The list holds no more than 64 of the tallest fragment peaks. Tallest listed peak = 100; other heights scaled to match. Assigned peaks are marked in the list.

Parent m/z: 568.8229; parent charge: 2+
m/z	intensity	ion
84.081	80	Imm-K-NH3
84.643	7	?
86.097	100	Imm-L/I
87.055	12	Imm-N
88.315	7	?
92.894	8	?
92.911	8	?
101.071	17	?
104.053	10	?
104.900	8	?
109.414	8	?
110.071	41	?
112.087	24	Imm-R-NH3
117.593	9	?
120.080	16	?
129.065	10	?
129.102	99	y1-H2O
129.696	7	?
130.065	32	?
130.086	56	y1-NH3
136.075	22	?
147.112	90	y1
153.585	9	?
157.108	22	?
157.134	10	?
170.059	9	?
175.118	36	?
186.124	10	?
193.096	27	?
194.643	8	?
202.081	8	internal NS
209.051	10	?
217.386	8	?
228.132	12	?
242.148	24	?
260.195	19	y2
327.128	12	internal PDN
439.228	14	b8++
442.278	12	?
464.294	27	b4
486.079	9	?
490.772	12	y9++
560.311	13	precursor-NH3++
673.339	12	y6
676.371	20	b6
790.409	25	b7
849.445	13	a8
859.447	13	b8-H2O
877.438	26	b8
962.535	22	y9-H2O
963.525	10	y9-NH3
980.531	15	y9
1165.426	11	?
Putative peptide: RPPIPDNSLK
Confidence in the match: 99%
PTMs: none | Chemical formula: C50H85N15O15 | Mass error: -3.3 ppm | Protein's organism: Nitrospira moscoviensis | Neutral mass: 1135.631 Da | Stretches of unproven order: P2-I4, P5-D6

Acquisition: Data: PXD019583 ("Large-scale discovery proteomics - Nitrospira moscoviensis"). Sample species: Nitrospira moscoviensis. Sample conditions: run type: fraction series; strain: M-1; genome: NZ_CP011801.1; material: cells; medium: NOB mineral salts medium with nitrite; setting: membrane bioreactor, steady state; extract: soluble protein fraction, high pH reversed-phase fractionated; fraction: high pH fraction 3. For digestion, trypsin was used. Acquisition was done on Q Exactive.